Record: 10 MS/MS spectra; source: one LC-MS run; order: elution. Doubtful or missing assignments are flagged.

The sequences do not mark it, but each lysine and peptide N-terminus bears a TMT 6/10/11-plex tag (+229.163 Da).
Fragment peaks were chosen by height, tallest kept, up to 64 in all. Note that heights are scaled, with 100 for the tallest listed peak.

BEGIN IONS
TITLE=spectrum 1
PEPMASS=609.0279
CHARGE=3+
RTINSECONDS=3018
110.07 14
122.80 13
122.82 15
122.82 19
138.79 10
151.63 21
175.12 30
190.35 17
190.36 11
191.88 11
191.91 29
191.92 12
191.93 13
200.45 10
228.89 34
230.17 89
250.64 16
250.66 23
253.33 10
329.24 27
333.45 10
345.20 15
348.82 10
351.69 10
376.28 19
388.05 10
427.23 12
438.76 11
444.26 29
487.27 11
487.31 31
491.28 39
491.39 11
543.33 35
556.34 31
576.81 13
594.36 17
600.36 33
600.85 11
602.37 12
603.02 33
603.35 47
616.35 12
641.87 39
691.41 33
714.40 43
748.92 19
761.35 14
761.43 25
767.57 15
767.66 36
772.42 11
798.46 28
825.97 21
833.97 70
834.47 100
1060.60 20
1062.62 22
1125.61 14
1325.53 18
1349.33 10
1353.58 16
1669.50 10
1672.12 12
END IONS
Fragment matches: 175.12 y1, 230.17 intact tag, 329.24 b1, 427.23 y4-NH3, 444.26 y4, 543.33 b3, 556.34 y8^2, 600.36 b4, 603.02 p-H2O^3, 603.35 p-NH3^3, 641.87 y10^2, 691.41 b9^2, 714.40 b5, 748.92 y12^2, 825.97 b12^2
Candidate peptides:
* VVN[Deamidated]GNPNVKPATR (confidence 98%)

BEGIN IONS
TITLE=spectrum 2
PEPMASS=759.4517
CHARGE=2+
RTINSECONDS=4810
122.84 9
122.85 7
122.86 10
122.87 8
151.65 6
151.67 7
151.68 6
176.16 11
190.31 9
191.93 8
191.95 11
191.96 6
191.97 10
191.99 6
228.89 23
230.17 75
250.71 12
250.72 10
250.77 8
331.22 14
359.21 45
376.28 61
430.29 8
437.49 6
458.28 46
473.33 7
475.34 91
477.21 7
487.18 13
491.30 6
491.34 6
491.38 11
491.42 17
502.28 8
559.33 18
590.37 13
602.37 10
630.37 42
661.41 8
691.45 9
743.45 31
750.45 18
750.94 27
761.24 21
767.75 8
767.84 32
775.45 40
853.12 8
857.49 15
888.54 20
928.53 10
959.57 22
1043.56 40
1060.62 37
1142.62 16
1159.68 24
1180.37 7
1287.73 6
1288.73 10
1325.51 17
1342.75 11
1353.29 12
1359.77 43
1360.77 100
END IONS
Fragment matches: 230.17 intact tag, 331.22 a1, 359.21 b1, 376.28 y1, 430.29 a2, 458.28 b2, 475.34 y2, 559.33 b3, 590.37 y3, 602.37 a4, 630.37 b4, 661.41 y4, 743.45 b5, 750.45 p-H2O^2, 750.94 p-NH3^2, 775.45 y5, 857.49 b6, 888.54 y6, 928.53 b7, 959.57 y7, 1043.56 b8, 1060.62 y8, 1142.62 b9, 1159.68 y9
Candidate peptides:
* EVTAINADVK (confidence 99%)

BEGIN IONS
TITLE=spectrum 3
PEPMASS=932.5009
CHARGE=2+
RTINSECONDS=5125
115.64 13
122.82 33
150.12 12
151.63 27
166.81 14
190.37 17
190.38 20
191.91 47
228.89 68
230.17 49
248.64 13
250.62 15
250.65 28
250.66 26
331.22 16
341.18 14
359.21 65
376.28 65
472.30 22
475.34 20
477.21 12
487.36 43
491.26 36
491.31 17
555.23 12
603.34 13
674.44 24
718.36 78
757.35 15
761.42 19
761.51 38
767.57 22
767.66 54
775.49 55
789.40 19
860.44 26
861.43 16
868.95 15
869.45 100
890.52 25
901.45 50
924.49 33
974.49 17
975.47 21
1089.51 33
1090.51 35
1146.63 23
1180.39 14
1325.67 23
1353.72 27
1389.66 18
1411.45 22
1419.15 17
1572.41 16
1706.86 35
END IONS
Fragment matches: 230.17 intact tag, 331.22 a1, 359.21 b1, 376.28 y1, 472.30 b2, 475.34 y2, 603.34 b3, 674.44 y5, 718.36 b4, 775.49 y6, 789.40 b5, 860.44 b6, 890.52 y7, 974.49 b7, 1089.51 b8, 1090.51 b8 iso1, 1146.63 y10, 1389.66 b12
Candidate peptides:
* EIMDAANN[Deamidated]TGAAVK (confidence 98%)

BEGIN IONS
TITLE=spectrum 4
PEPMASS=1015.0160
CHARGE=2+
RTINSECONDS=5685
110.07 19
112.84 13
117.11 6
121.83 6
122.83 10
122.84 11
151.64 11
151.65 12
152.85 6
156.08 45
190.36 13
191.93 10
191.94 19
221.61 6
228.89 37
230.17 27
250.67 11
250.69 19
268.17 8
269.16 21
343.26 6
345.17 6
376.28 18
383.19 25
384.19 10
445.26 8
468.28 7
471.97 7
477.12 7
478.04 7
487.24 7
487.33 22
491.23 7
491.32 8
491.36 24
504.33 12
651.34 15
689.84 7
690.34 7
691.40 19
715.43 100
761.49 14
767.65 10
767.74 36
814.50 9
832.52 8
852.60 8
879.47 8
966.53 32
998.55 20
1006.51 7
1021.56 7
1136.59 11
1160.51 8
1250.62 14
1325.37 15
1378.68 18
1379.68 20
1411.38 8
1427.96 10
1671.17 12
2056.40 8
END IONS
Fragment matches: 110.07 immonium H, 156.08 y1, 230.17 intact tag, 268.17 internal PAV, 269.16 y2, 383.19 internal PAVD, 384.19 y3, 445.26 b2, 651.34 y6, 691.40 b4, 879.47 b6, 1006.51 p-NH3^2, 1021.56 b8, 1136.59 b9, 1250.62 b10, 1378.68 b11, 1379.68 b11 iso1
Candidate peptides:
* SQVFSTAADNQPAVDIH (confidence 99%)

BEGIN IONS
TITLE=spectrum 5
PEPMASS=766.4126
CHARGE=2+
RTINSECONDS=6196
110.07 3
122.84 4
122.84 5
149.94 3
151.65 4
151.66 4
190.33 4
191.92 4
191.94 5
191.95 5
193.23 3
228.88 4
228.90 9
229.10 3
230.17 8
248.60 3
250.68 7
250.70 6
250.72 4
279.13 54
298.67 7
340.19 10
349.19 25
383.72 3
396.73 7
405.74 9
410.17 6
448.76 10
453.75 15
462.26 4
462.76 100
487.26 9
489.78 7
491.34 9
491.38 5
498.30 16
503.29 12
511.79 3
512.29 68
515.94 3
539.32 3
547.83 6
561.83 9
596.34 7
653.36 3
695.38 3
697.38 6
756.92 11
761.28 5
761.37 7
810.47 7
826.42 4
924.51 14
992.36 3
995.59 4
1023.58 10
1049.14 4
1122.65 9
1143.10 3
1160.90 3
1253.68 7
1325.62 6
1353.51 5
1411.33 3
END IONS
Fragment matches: 110.07 immonium H, 229.10 internal MP, 230.17 intact tag, 279.13 y2, 396.73 b6-H2O^2, 405.74 b6^2, 410.17 y3, 453.75 b7-H2O^2, 462.76 b7^2, 503.29 b8-H2O^2, 512.29 b8^2, 561.83 b9^2, 596.34 b4, 697.38 b5, 810.47 b6, 924.51 b7, 995.59 a8, 1023.58 b8, 1122.65 b9, 1253.68 b10
Candidate peptides:
* ASAHTINVVMPY (confidence 99%)

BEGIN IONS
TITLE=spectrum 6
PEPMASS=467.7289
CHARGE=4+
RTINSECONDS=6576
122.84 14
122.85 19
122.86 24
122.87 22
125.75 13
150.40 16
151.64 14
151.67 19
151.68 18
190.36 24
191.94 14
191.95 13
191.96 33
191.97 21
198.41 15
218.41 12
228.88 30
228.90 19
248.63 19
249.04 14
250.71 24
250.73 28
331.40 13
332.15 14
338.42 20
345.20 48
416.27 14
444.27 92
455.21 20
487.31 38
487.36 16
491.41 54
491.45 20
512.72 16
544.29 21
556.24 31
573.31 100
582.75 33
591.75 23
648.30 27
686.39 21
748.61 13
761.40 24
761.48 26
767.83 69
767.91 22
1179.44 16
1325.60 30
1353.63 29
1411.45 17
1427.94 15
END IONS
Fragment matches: 345.20 b1, 416.27 a2, 444.27 b2, 455.21 y8^2, 512.72 y9^2, 544.29 y5, 556.24 y10^2, 573.31 b3, 582.75 y11-H2O^2, 591.75 y11^2, 648.30 y12^2, 686.39 b4
Candidate peptides:
* DVELASDLVDGPQSR with a calcium ion in place of two protons (+37.947 Da) (unlocalised) (confidence 90%)

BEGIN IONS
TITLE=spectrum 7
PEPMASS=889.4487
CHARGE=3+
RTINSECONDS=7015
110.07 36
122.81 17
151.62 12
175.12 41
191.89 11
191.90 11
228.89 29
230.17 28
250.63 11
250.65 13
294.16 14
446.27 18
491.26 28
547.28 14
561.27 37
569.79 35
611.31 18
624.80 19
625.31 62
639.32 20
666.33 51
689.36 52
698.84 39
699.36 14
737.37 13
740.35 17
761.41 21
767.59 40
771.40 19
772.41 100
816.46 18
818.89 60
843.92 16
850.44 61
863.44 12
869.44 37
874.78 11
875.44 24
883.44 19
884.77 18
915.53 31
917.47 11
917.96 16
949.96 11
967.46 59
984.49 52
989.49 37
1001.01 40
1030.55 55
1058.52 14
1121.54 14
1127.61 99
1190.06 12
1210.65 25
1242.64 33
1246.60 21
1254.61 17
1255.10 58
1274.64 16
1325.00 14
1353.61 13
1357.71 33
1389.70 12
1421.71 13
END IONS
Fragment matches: 175.12 y1, 230.17 intact tag, 446.27 y4, 639.32 b10^2, 666.33 b4, 689.36 y6, 737.37 b5, 818.89 b13^2, 850.44 y15^2, 875.44 b14^2, 883.44 p-H2O^3, 917.47 y8, 967.46 b7, 989.49 b16^2, 1001.01 y18^2, 1030.55 y9, 1058.52 y19^2, 1121.54 b9, 1190.06 b20^2, 1242.64 y11, 1246.60 b21^2, 1389.70 y12
Candidate peptides:
* TGYDATEPGRFPDLIDNQ[Deamidated]SALR (confidence 55%)
* TGYDATEPGRFPDLIDN[Deamidated]QSALR (confidence 45%)
Localization is not certain.

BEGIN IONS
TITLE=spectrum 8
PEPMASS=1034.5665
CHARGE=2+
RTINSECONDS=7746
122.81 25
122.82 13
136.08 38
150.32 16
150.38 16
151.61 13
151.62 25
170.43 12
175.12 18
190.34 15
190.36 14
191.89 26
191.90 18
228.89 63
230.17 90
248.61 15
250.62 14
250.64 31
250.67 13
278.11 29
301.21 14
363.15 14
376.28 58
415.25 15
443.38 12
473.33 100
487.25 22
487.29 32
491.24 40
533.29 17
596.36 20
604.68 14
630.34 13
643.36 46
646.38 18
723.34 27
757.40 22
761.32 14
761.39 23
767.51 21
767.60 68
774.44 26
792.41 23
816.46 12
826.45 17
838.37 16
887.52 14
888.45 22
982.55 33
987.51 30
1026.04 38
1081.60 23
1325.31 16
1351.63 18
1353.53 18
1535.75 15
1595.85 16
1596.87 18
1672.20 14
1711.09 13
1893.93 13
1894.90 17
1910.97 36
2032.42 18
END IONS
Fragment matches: 136.08 immonium Y, 230.17 intact tag, 301.21 b1, 376.28 y1, 415.25 b2, 596.36 y3, 643.36 b4, 757.40 b5, 826.45 y5, 888.45 b6, 982.55 y7, 987.51 b7, 1026.04 p-NH3^2, 1081.60 y8
Candidate peptides:
* ANLN[Deamidated]NMVVGVTEGYK (confidence 95%)

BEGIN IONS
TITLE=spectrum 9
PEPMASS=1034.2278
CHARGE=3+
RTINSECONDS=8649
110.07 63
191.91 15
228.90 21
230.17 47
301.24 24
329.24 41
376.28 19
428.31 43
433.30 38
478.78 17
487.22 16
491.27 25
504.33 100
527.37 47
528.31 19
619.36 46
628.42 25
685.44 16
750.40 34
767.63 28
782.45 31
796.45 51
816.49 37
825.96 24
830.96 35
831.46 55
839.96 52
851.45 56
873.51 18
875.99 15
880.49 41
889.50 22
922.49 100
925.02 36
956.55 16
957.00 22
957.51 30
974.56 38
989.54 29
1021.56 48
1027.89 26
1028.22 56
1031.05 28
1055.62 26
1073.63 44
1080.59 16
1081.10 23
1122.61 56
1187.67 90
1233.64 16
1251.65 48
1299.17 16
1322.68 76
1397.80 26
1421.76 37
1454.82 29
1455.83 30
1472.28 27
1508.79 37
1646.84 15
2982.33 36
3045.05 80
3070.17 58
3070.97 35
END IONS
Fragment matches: 110.07 immonium H, 230.17 intact tag, 301.24 a1, 329.24 b1, 376.28 y1, 428.31 b2, 433.30 y2, 504.33 y3, 527.37 b3, 619.36 y4, 628.42 b4, 685.44 b5, 750.40 y5, 796.45 b14^2, 816.49 b6, 830.96 b15-H2O^2, 831.46 b15-H2O^2 iso1, 839.96 b15^2, 851.45 y6, 873.51 b7, 880.49 b16-H2O^2, 889.50 b16^2, 922.49 y7, 925.02 b17^2, 956.55 b8-H2O, 957.00 y17^2, 957.51 y17^2 iso1, 974.56 b8, 989.54 b18^2, 1021.56 y8, 1027.89 p-H2O^3, 1028.22 p-NH3^3, 1031.05 b19-H2O^2, 1073.63 b9, 1080.59 b20-H2O^2, 1081.10 b20-H2O^2 iso1, 1122.61 y9, 1187.67 b10, 1233.64 y10-H2O, 1251.65 y10, 1322.68 y11, 1397.80 b12, 1421.76 y12, 1454.82 b13, 1455.83 b13 iso1, 1508.79 y13
Candidate peptides:
* VVVTGMGTVNPLGHSVAETVATMDAGK via the M+1 peak (confidence 99%)

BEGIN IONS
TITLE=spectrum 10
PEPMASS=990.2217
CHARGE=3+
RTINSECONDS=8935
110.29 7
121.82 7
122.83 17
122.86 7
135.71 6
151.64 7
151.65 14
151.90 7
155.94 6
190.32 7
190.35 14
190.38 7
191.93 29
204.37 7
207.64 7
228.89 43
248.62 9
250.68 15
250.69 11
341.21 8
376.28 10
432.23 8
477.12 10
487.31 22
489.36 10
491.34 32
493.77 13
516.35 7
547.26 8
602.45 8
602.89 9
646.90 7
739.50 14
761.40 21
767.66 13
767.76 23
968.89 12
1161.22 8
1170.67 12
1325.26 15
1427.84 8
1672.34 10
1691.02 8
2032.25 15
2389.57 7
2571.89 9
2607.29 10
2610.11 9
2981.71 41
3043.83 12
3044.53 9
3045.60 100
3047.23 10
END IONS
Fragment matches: 376.28 y1, 432.23 b2, 489.36 y2, 547.26 b3, 602.45 y3, 739.50 y4, 968.89 p-CH4SO^3, 1170.67 b9
Candidate peptides:
* SN[Deamidated]DIQVVAINDLTSPTM[Oxidation]LAHLLK (confidence 85%)

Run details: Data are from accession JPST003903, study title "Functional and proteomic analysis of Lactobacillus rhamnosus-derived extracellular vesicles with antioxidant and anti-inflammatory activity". The sample under study is from Lacticaseibacillus rhamnosus. Sample details: strain: BS-Pro-8 (KCTC 15876BP); material: bacterial vesicles (extracellular vesicles and cell-derived vesicles, pooled); method: TMT 6-plex, nano-LC C18, Orbitrap Exploris 480; tmt channels: extracellular vesicles and cell-derived vesicles. Peptides were generated by digestion with trypsin. Fragmentation: HCD.